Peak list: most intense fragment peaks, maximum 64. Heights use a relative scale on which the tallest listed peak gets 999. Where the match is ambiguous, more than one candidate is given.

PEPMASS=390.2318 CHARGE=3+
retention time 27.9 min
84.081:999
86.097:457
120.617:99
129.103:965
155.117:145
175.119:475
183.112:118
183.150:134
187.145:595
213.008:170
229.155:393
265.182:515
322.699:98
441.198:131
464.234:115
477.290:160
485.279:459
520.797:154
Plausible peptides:
  KAPLDDVRVR, probability 0.99
Modifications: none; Formula: C50H89N17O15; Monoisotopic mass: 1167.6724 Da; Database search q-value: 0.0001; Neutral mass: 1167.674 Da
Ions assigned: 84.081 (imm. K-NH3), 86.097 (imm. L/I), 175.119 (y1), 183.112 (b2-NH3), 265.182 (y4^2+), 322.699 (y5^2+), 441.198 (internal PLDD), 485.279 (y8^2+), 520.797 (y9^2+)

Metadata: Organism: Microbacterium sp. Recorded for this sample: strain: Viu2A. Enzymatic digestion was performed using trypsin. The experiment used Q Exactive HF as its mass spectrometer.